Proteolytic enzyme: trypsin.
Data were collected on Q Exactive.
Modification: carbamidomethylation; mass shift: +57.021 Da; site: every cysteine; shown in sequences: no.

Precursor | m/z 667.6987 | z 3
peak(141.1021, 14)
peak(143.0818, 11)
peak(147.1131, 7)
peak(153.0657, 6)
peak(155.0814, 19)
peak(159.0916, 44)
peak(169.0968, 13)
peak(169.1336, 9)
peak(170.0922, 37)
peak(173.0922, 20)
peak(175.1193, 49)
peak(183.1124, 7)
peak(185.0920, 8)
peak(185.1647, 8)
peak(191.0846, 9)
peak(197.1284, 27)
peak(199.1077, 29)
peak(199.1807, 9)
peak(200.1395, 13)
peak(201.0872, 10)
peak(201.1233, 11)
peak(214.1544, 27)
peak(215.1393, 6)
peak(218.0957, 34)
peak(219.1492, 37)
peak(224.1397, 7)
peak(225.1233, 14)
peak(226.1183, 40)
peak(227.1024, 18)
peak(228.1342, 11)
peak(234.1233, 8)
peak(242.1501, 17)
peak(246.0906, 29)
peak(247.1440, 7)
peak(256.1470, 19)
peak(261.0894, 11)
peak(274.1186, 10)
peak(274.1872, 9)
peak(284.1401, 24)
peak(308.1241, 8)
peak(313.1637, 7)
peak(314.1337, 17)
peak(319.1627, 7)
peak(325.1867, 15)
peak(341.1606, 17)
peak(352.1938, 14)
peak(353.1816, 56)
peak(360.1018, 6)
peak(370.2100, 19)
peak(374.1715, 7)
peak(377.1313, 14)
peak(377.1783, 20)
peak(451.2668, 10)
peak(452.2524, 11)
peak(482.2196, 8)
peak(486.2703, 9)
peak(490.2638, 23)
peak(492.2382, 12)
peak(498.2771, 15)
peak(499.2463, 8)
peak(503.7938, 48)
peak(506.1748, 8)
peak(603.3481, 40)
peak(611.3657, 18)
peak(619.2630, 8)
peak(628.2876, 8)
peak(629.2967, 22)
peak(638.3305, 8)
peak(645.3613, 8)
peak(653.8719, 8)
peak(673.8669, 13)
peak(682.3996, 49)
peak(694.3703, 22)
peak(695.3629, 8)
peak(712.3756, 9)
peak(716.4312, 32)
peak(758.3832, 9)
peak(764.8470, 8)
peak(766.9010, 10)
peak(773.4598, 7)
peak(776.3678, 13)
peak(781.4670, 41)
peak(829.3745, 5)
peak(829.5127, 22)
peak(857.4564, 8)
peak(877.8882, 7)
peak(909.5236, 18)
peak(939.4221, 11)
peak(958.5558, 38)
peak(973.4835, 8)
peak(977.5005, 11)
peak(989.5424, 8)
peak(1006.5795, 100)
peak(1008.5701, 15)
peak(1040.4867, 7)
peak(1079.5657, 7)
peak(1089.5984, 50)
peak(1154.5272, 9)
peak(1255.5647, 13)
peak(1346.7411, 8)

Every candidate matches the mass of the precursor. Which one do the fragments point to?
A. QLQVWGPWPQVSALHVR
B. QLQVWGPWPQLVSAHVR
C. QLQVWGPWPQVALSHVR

QLQVWGPWPQVALSHVR (C). Match counts for b and y ions: 14 for A, 13 for B and 16 for C.

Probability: 99%
Peak identities:
mz,ion
159.0916,imm W
175.1193,y1
214.1544,a2
224.1397,b2-H2O
225.1233,b2-NH3
242.1501,b2
274.1872,y2
325.1867,internal PQV
341.1606,internal WGP
352.1938,b3-H2O
353.1816,b3-NH3
370.2100,b3
451.2668,b4-H2O
452.2524,b4-NH3
498.2771,y4
503.7938,y9++
611.3657,y5
638.3305,b5-NH3
645.3613,y11++
673.8669,y12++
682.3996,y6
694.3703,b6-H2O
695.3629,b6-NH3
712.3756,b6
758.3832,y13-NH3++
766.9010,y13++
781.4670,y7
909.5236,y8
977.5005,b8-H2O
989.5424,y9-NH3
1006.5795,y9
1346.7411,y12
Likely also present: NMMELILISDR, charge 2, m/z 667.85; its peaks: b2 246.0906, b3 377.1313, y3 377.1783, y4 490.2638, b4 506.1748, y5 603.3481, y6 716.4312, y7 829.5127, y8 958.5558, y9 1089.5984